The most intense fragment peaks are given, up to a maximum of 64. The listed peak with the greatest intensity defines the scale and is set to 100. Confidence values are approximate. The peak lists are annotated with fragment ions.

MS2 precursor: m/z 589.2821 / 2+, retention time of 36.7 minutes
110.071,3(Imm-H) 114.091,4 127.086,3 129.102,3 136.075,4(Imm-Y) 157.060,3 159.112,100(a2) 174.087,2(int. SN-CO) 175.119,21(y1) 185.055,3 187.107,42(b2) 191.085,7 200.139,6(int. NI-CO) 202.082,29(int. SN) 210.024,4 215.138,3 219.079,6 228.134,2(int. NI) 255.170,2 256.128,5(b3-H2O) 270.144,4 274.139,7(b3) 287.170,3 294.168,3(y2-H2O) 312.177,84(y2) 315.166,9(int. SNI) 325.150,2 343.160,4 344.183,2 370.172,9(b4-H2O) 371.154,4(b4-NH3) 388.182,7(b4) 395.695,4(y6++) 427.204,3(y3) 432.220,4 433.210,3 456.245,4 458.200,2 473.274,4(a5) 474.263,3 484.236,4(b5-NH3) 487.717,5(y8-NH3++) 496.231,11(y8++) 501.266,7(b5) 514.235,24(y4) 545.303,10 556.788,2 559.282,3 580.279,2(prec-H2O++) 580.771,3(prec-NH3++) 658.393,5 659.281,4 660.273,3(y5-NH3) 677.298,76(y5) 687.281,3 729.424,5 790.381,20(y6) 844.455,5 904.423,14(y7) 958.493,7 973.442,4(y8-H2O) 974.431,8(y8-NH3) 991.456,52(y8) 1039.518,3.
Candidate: SVSNIYSDHR, 99%
PTMs: none | Elemental formula: C49H76N16O18 | Monoisotopic mass: 1176.5523 Da | Precursor mass error: -2.3 ppm | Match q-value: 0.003 | Peptide ends: one end was not made by the enzyme

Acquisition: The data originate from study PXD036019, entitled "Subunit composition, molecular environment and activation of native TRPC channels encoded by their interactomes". Organisms in this study: Mus musculus and Rattus norvegicus. Conditions of this sample: material: brain plasma membrane-enriched fraction; genotype: TRPC1 knockout; treatment: affinity purification with anti-TRPC1 antibodies (1A+1B); extract: solubilised in ComplexioLyte CL-91. Digestion of the proteins employed trypsin.